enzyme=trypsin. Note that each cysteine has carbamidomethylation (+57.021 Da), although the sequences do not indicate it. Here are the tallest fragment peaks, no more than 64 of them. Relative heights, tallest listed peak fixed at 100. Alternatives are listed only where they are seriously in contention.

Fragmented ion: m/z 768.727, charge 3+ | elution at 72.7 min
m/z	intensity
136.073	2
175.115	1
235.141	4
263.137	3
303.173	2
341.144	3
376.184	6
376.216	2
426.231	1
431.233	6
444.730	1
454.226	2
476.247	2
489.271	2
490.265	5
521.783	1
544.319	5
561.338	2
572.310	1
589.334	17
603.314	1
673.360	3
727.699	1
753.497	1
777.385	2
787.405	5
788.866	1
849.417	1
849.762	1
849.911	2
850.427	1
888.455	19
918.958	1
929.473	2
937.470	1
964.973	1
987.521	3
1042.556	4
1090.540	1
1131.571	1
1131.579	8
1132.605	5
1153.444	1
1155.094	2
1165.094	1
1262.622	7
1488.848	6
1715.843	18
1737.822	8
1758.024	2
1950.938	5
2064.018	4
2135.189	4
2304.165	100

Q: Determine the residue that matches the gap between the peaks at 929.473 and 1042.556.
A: Difference 113.083, in line with leucine or isoleucine (L/I) (residue mass 113.084).

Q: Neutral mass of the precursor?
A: The value is 2303.159 Da, the product of (m/z − 1.00728) and 3.

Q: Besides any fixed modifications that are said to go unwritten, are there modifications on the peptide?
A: Nope.

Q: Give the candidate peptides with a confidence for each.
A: VYINVPQDIMGSVTNEIQQR
ID confidence: 99%
Other candidates: none found

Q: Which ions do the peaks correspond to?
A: 136.073 immonium Y | 235.141 a2 | 263.137 b2 | 303.173 y2 | 341.144 internal PQD | 376.216 b3 | 431.233 y3 | 444.730 y7++ | 454.226 internal PQDI | 490.265 b4 | 544.319 y4 | 561.338 a5 | 572.310 b5-NH3 | 589.334 b5 | 673.360 y5 | 787.405 y6 | 849.417 y15-H2O++ | 849.911 y15-NH3++ | 888.455 y7 | 929.473 b8 | 964.973 y17++ | 987.521 y8 | 1042.556 b9 | 1131.579 y10 | 1262.622 y11 | 1715.843 y15 | 2304.165 parent